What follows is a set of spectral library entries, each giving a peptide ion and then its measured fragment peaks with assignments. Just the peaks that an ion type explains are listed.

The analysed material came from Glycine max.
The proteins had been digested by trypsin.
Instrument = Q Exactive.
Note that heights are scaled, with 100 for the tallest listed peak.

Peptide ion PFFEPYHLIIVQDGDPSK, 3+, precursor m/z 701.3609
1) 1071.565 / 17.0 = y(10)+
2) 958.482 / 9.0 = y(9)+
3) 845.403 / 15.9 = y(8)+
4) 781.357 / 21.4 = b(6)+
5) 729.309 / 9.6 = y(7)-NH3+
6) 624.349 / 17.9 = internal PYHLI
7) 618.282 / 5.7 = b(5)+
8) 521.241 / 21.2 = b(4)+
9) 516.251 / 5.1 = b(8)++
10) 503.245 / 19.0 = y(5)+
11) 459.716 / 13.5 = b(7)++
12) 416.143 / 5.4 = internal QDGD
13) 398.181 / 8.0 = internal PYH
14) 392.194 / 17.8 = b(3)+
15) 341.219 / 9.4 = internal IVQ
16) 331.198 / 100.0 = y(3)+
17) 313.188 / 5.2 = y(3)-H2O+
18) 251.150 / 6.6 = internal HL
19) 245.129 / 41.7 = b(2)+
20) 244.094 / 5.7 = internal QD
21) 234.145 / 20.5 = y(2)+
22) 228.135 / 6.9 = internal VQ
23) 227.176 / 9.0 = internal LI
24) 217.134 / 83.1 = a(2)+
25) 216.135 / 3.7 = y(2)-H2O+
26) 213.087 / 5.1 = internal DP
27) 199.181 / 9.5 = internal LI-CO
28) 185.092 / 8.4 = internal PS
29) 147.113 / 18.3 = y(1)+
Probability correct: 99%